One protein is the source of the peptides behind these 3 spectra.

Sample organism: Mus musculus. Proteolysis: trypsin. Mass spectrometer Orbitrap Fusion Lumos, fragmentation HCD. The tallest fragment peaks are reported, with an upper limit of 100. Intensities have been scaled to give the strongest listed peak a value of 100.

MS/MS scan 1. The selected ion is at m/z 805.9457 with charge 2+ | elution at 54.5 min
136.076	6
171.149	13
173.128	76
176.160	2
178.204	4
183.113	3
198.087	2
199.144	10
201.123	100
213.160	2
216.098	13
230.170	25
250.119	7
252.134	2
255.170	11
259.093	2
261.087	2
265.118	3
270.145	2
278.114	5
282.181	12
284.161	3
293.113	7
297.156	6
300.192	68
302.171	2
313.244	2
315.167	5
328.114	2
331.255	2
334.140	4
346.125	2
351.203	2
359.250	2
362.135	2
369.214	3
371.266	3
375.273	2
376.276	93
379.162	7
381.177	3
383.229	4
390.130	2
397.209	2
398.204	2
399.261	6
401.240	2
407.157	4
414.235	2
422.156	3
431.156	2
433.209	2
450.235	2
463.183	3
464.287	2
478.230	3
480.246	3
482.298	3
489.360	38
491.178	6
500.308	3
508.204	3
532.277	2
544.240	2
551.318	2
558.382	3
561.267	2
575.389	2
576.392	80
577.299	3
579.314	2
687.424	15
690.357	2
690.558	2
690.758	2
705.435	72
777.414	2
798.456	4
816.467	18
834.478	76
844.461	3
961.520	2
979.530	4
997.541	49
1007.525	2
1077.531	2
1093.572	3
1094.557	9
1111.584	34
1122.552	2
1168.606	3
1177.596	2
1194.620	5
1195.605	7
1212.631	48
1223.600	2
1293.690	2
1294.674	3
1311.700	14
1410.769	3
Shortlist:
- SIVVTNYEESIK(+229.16), probability 99%
Identified fragments: 376.276: y1, 489.360: y2, 576.392: y3, 705.435: y4, 834.478: y5, 997.541: y6, 1111.584: y7, 1212.631: y8, 1311.700: y9, 1410.769: y10, 201.123: b2, 300.192: b3, 399.261: b4, 500.308: b5, 777.414: b7, 359.250: y1-17, 558.382: y3-18, 687.424: y4-18, 816.467: y5-18, 979.530: y6-18, 1093.572: y7-18, 1094.557: y7-17, 1194.620: y8-18, 1195.605: y8-17, 1293.690: y9-18, 1294.674: y9-17, 183.113: b2-18, 282.181: b3-18, 482.298: b5-18, 173.128: a2, 371.266: a4, 171.149: VV-28 internal, 198.087: TN-18 internal, 199.144: VV internal, 213.160: IV internal, 216.098: TN internal, 250.119: NY-28 internal, 259.093: EE internal, 265.118: YE-28 internal, 278.114: NY internal, 293.113: YE internal, 297.156: VTN-18 internal, 315.167: VTN internal, 328.114: EES-18 internal, 346.125: EES internal, 379.162: TNY internal, 407.157: NYE internal, 414.235: VVTN internal, 422.156: YEE internal, 478.230: VTNY internal, 508.204: TNYE internal, 136.076: imm. Y, 230.170: whole tag

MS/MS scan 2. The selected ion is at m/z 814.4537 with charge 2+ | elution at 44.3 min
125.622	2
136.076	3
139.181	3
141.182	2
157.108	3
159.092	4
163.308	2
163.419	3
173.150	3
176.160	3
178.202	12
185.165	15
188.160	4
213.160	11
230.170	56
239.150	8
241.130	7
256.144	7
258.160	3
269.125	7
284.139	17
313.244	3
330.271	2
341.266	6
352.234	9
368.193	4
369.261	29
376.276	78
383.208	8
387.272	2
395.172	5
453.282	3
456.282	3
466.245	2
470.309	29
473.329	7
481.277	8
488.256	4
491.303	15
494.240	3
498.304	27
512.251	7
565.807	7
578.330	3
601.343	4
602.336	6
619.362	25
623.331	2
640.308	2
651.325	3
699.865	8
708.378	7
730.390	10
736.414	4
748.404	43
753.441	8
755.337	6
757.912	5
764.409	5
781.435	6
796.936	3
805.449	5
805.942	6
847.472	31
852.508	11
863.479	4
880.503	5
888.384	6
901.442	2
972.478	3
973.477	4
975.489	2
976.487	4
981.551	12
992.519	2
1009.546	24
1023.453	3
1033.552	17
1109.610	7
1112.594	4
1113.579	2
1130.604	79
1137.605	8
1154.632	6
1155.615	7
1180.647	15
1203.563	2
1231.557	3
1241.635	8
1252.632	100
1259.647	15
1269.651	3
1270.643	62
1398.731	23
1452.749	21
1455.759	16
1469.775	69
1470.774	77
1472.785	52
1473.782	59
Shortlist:
- IVREPWVEQDK(+229.16), probability 99%
Identified fragments: 376.276: y1, 491.303: y2, 619.362: y3, 748.404: y4, 847.472: y5, 1033.552: y6, 1130.604: y7, 565.807: y7^2, 1259.647: y8, 708.378: y9^2, 757.912: y10^2, 213.160: b2, 369.261: b3, 498.304: b4, 781.435: b6, 880.503: b7, 1009.546: b8, 1137.605: b9, 1252.632: b10, 602.336: y3-17, 730.390: y4-18, 1112.594: y7-18, 1113.579: y7-17, 1241.635: y8-18, 1398.731: y9-17, 699.865: y9-17^2, 352.234: b3-17, 481.277: b4-17, 578.330: b5-17, 764.409: b6-17, 863.479: b7-17, 992.519: b8-17, 185.165: a2, 341.266: a3, 470.309: a4, 753.441: a6, 852.508: a7, 981.551: a8, 1109.610: a9, 805.449: prec-18^2, 805.942: prec-17^2, 256.144: PW-28 internal, 284.139: PW internal, 383.208: PWV internal, 512.251: EPWV internal, 640.308: PWVEQ internal, 755.337: PWVEQD internal, 159.092: imm. W, 230.170: whole tag

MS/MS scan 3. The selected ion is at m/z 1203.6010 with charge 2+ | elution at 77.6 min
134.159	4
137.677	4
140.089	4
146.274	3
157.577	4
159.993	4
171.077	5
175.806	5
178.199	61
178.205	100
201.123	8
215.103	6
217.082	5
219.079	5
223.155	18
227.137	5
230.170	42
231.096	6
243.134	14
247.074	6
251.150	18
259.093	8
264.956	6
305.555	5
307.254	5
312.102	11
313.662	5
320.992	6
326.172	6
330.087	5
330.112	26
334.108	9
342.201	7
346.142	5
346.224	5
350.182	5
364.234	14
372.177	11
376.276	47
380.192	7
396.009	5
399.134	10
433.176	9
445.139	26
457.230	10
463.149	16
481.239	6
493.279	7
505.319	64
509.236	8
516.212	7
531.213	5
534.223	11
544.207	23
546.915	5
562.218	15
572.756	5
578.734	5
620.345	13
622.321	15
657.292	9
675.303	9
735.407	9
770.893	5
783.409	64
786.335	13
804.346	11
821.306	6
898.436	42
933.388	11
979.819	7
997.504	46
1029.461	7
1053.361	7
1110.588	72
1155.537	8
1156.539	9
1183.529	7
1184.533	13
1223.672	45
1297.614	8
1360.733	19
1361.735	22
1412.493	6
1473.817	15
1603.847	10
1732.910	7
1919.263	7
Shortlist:
- ESMDVLEELHILVDYDEK(+229.16), probability 99%
Identified fragments: 376.276: y1, 505.319: y2, 620.345: y3, 783.409: y4, 898.436: y5, 997.504: y6, 1110.588: y7, 1223.672: y8, 1360.733: y9, 1473.817: y10, 217.082: b2, 463.149: b4, 562.218: b5, 675.303: b6, 804.346: b7, 933.388: b8, 1183.529: b10, 330.112: b3-18, 445.139: b4-18, 544.207: b5-18, 657.292: b6-18, 786.335: b7-18, 534.223: a5, 1155.537: a10, 215.103: DV internal, 219.079: SM internal, 223.155: LH-28 internal, 231.096: EE-28 internal, 243.134: LE internal, 247.074: MD internal, 251.150: LH internal, 259.093: EE internal, 334.108: SMD internal, 342.201: VLE internal, 346.142: MDV internal, 364.234: LHI internal, 372.177: LEE internal, 380.192: ELH internal, 433.176: SMDV internal, 457.230: DVLE internal, 493.279: ELHI internal, 509.236: EELH internal, 230.170: whole tag, 1156.539: a10 iso1, 1361.735: y9 iso1

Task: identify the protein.
4-hydroxyphenylpyruvate dioxygenase (Hpd, P49429).

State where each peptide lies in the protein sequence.
IVREPWVEQDK (117-127), SIVVTNYEESIK (226-237), ESMDVLEELHILVDYDEK (312-329).

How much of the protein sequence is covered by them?
Together they cover 41 out of 393 residues (10%).